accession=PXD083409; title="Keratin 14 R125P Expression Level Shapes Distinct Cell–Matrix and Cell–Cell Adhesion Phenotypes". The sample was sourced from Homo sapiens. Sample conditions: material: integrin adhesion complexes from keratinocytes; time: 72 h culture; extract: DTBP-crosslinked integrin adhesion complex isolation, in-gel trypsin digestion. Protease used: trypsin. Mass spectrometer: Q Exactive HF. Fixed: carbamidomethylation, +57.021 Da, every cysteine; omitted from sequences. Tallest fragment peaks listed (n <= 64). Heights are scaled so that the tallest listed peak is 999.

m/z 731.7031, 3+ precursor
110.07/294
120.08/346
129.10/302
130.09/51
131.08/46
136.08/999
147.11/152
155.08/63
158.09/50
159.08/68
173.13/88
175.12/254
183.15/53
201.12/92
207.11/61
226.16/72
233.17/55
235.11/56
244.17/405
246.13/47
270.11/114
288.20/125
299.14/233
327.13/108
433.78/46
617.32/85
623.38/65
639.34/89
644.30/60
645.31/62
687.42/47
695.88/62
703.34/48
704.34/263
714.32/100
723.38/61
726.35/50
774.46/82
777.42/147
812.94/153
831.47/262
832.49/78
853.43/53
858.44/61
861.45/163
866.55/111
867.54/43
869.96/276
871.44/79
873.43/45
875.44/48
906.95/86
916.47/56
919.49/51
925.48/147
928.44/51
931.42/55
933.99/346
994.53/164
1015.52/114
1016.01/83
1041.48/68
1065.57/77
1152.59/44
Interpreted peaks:
ion	m/z
y1	175.12
y10++	639.34
y11++	695.88
y12++	777.42
y13++	812.94
y14++	869.96
y15++	933.99
y16++	1015.52
y1-NH3	158.09
y7-H2O	853.43
y14-NH3++	861.45
y15-NH3++	925.48
a2	299.14
internal AY-CO	207.11
internal AY	235.11
imm(H)	110.07
imm(F)	120.08
imm(Y)	136.08
Matches:
#1 YYQNAYLHLRPFYSTTR: 85%
Modified residues: none | Theoretical neutral mass: 2192.0803 Da | Precursor neutral mass: 2192.087 Da | Order not fixed by the main ion series: H8-T16